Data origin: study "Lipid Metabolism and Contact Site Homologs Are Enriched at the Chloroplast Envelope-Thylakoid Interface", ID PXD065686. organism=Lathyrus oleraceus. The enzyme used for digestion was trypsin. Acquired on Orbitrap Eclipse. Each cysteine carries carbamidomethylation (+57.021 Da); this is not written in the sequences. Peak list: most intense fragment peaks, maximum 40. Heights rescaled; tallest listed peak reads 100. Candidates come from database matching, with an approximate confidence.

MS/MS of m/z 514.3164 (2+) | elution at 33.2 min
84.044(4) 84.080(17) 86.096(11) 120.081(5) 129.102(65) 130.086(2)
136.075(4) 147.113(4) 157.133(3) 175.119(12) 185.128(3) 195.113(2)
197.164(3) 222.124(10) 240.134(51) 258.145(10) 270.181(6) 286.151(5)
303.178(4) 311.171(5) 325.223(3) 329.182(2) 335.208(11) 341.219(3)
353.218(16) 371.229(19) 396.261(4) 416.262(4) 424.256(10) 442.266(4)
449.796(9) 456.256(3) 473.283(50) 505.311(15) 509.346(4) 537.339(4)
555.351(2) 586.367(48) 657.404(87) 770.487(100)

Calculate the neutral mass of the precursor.
The value is 1026.618 Da, the product of (m/z − 1.00728) and 2.

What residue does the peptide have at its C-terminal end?
It is arginine (R).

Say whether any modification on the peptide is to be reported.
Negative.

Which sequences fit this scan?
{"EKLALGLQR": 0.99}

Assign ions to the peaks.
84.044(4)[imm. E-H2O] 84.080(17)[imm. K-NH3] 86.096(11)[imm. L/I] 120.081(5)[?] 129.102(65)[?] 130.086(2)[?]
136.075(4)[?] 147.113(4)[?] 157.133(3)[LA-CO internal] 175.119(12)[y1] 185.128(3)[LA internal] 195.113(2)[?]
197.164(3)[?] 222.124(10)[?] 240.134(51)[b2-H2O] 258.145(10)[b2] 270.181(6)[?] 286.151(5)[y2-NH3]
303.178(4)[y2] 311.171(5)[?] 325.223(3)[?] 329.182(2)[?] 335.208(11)[?] 341.219(3)[?]
353.218(16)[b3-H2O] 371.229(19)[b3] 396.261(4)[?] 416.262(4)[y3] 424.256(10)[b4-H2O] 442.266(4)[b4]
449.796(9)[y8^2] 456.256(3)[y4-NH3] 473.283(50)[y4] 505.311(15)[precursor-H2O^2] 509.346(4)[?] 537.339(4)[b5-H2O]
555.351(2)[b5] 586.367(48)[y5] 657.404(87)[y6] 770.487(100)[y7]